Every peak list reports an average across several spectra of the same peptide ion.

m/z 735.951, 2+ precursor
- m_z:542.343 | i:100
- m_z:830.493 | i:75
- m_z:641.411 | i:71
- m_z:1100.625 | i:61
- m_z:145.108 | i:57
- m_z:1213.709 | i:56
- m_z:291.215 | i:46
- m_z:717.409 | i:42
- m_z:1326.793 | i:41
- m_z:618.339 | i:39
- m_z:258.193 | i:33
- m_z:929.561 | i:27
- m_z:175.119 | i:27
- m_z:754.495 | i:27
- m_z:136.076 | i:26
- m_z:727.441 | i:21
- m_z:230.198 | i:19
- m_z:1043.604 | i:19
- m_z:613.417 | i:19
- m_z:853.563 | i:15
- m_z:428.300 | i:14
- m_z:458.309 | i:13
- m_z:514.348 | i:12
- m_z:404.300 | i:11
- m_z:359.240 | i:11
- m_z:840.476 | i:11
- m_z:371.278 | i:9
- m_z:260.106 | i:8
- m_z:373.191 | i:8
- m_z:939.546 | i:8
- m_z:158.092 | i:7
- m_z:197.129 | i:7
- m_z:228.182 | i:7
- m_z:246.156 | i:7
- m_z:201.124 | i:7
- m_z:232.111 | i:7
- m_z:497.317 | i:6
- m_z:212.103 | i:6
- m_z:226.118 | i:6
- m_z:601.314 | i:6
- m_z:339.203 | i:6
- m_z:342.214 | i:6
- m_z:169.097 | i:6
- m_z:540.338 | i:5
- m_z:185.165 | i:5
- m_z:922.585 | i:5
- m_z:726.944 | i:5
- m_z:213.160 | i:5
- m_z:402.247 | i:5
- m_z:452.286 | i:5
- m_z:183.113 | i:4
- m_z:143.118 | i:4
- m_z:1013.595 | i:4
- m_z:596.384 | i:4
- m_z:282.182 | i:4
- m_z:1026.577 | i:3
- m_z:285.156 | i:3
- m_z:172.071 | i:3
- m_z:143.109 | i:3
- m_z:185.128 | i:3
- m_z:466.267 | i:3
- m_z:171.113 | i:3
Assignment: (+144.10)-LLGNVLVC(+57.02)VLAR
Confidence in the match: very high
Other candidates: none close
Modifications: an iTRAQ 4-plex tag on the N-terminus and carbamidomethylation on C8; Calculated mass: 1469.8874 Da; Intensity explained: 79%
Peak labels:
175.119 y1+
246.156 y2+
359.240 y3+
458.309 y4+
618.339 y5+
717.409 y6+
830.493 y7+
929.561 y8+
1043.604 y9+
1100.625 y10+
1213.709 y11+
258.193 b1+
371.278 b2+
428.300 b3+
542.343 b4+
641.411 b5+
754.495 b6+
853.563 b7+
1013.595 b8+
158.092 y1-NH3+
342.214 y3-NH3+
601.314 y5-NH3+
1026.577 y9-NH3+
230.198 a1+
514.348 a4+
613.417 a5+
726.944 parent-H2O++
727.441 parent-NH3++
143.118 int LG-CO
171.113 int LG
172.071 int GN
185.128 int LA
185.165 int VL-CO
213.160 int VL
232.111 int VC(+57.02)-CO
260.106 int VC(+57.02)
285.156 int LGN
373.191 int LVC(+57.02)
145.108 cleaved tag

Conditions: The sample is from Plasmodium falciparum. Fragmentation was carried out by HCD.